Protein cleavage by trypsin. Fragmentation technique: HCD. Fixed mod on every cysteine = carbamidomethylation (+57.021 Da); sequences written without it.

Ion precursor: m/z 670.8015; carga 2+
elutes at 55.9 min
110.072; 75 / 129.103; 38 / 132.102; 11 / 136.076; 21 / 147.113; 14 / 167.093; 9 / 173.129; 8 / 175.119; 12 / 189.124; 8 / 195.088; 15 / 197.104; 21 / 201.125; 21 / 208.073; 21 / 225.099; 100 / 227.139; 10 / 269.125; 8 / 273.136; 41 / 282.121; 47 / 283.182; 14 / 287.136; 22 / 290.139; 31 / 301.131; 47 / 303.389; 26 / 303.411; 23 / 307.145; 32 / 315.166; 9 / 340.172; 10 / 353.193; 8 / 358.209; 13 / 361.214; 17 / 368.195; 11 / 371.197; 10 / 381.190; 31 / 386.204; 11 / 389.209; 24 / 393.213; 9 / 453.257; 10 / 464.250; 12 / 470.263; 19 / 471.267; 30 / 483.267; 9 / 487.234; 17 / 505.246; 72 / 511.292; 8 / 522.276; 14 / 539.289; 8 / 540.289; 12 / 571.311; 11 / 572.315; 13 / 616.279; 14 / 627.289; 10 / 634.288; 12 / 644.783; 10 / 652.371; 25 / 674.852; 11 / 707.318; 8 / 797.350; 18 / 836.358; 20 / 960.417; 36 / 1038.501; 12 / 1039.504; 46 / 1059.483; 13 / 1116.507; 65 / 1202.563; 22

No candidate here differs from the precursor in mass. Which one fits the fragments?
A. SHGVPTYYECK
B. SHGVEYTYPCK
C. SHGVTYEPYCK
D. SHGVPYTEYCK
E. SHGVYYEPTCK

E, i.e. SHGVYYEPTCK. Per candidate, the matched b and y ions number 9 for A, 9 for B, 9 for C, 9 for D and 14 for E.

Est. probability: 0.99
Labelled peaks:
mz,ion
147.11,y1
307.15,y2
505.25,y4
634.29,y5
797.35,y6
960.42,y7
1059.48,y8
1116.51,y9
627.29,y10^2
225.10,b2
282.12,b3
381.19,b4
707.32,b6
836.36,b7
129.10,y1-H2O
487.23,y4-H2O
616.28,y5-H2O
197.10,a2
353.19,a4
167.09,internal HG-CO
195.09,internal HG
110.07,imm(H)
136.08,imm(Y)